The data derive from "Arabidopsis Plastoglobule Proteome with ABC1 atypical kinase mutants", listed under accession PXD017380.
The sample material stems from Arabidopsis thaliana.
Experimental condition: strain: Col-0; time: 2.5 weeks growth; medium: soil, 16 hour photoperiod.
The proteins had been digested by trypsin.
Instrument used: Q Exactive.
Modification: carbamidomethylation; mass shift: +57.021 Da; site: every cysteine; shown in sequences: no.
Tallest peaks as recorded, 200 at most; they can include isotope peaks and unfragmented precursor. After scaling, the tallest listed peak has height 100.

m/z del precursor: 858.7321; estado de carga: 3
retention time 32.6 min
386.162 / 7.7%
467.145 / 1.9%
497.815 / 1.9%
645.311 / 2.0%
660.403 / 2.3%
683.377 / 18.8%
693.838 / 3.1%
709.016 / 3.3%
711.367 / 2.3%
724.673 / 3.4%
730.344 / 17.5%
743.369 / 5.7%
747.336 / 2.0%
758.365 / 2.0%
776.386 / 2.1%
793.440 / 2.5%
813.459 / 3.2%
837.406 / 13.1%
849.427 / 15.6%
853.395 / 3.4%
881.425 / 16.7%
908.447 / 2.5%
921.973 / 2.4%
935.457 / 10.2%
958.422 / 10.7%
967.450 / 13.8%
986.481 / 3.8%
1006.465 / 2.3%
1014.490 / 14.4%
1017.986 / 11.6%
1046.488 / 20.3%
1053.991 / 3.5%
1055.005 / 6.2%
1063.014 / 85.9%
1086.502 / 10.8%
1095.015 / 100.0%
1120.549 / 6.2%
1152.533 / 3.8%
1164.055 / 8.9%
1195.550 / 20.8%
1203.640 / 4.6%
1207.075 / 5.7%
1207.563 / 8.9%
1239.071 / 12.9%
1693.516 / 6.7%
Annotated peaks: y19^2 1095.015, y19-64^2 1063.014, y21^2 1195.550, y18^2 1046.488, y14^2 881.425, y14-64^2 849.427, y18-64^2 1014.490, y16^2 967.450, y22^2 1239.071, y17^2 1017.986, y19-17^2 1086.502, y16-64^2 935.457, b4 386.162, y22-64^2 1207.075, y12^2 743.369, y11^2 693.838, y7 908.447, y6 793.440, y8-17 1006.465
Top candidate: PSSNPGTGDFEVTYVDDTM[Oxidation]RITR (almost certain, 99%)
Modifications: oxidation on M19 | Chemical formula: C108H168N30O41S | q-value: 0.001